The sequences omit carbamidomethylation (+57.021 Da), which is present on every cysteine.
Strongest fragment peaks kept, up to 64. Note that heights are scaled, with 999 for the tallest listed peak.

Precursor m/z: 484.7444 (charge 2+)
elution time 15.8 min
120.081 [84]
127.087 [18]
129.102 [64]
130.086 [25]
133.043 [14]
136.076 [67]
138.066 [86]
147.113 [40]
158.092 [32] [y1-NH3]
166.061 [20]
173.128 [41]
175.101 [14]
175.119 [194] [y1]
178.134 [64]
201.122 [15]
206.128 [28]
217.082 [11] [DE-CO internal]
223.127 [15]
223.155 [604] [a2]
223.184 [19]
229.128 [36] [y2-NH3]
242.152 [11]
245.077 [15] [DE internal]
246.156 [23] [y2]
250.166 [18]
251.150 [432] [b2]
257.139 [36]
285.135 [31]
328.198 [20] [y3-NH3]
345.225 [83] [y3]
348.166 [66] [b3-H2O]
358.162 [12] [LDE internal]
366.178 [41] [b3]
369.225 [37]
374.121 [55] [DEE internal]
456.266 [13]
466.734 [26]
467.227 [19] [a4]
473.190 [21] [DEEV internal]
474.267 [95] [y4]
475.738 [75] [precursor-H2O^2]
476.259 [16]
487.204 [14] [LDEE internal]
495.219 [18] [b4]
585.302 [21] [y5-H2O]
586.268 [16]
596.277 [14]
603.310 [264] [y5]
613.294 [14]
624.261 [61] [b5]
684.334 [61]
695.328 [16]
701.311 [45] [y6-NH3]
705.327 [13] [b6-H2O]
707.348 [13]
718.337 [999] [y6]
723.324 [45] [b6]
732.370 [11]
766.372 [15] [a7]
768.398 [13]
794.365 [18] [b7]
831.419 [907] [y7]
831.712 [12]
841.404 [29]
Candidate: HLDEEVAR, probability 0.99
Modified residues: none | Elemental formula: C40H65N13O15 | Calculated monoisotopic mass: 967.4723 Da | Precursor mass error: +2.0 ppm | Explained intensity: 81% | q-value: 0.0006

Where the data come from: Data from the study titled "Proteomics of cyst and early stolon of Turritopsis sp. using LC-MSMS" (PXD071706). Cysts and early stolons lysed, reduced/alkylated, proteolytically digested and cleaned up; label-free LC-MS/MS on an Orbitrap instrument; data processed in Proteome Discoverer. Digestion enzyme: trypsin. Instrument and fragmentation method: LTQ Orbitrap, HCD.